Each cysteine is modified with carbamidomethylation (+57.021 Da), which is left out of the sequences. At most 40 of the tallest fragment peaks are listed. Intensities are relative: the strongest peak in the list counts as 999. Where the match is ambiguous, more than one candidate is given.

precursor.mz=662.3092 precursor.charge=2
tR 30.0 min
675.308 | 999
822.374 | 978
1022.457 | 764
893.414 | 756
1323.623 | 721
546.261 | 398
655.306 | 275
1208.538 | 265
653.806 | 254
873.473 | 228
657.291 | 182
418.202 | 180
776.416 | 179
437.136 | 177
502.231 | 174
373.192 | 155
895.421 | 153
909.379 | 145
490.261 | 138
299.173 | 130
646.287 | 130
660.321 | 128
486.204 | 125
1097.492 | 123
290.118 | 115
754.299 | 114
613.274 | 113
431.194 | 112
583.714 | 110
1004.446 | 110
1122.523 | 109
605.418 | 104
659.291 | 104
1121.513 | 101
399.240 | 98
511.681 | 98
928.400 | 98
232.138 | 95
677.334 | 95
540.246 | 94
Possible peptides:
- AMVEAFEQADGR (fairly confident)
Formula: C55H86N16O20S
Intensity explained: 53%
Protein match: Methylmalonyl-CoA mutase (CCNA_02459, A0A0H3C9U4)
Position in protein: 568-579
Measured neutral mass: 1322.604 Da
Residues the ladder does not order: A1-M2, A9-D10, G11-R12
Fragment annotation:
675.308 | 999 = y6+
822.374 | 978 = y7+
1022.457 | 764 = y9+
893.414 | 756 = y8+
1323.623 | 721 = none
546.261 | 398 = y5+
655.306 | 275 = none
1208.538 | 265 = none
653.806 | 254 = none
873.473 | 228 = none
657.291 | 182 = y6-H2O+
418.202 | 180 = y4+
776.416 | 179 = none
437.136 | 177 = none
502.231 | 174 = b5+
373.192 | 155 = none
895.421 | 153 = none
909.379 | 145 = none
490.261 | 138 = none
299.173 | 130 = none
646.287 | 130 = none
660.321 | 128 = none
486.204 | 125 = none
1097.492 | 123 = none
290.118 | 115 = none
754.299 | 114 = none
613.274 | 113 = none
431.194 | 112 = b4+
583.714 | 110 = none
1004.446 | 110 = y9-H2O+
1122.523 | 109 = y10+ 13C
605.418 | 104 = none
659.291 | 104 = none
1121.513 | 101 = y10+
399.240 | 98 = none
511.681 | 98 = none
928.400 | 98 = none
232.138 | 95 = y2+
677.334 | 95 = none
540.246 | 94 = none

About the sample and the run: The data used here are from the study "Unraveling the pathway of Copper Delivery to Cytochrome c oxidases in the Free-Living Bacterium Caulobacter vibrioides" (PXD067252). Source species: Caulobacter vibrioides NA1000. Sample conditions: strain: NA1000; material: whole cells. Protein cleavage by trypsin. Mass spectrometer: timsTOF Pro.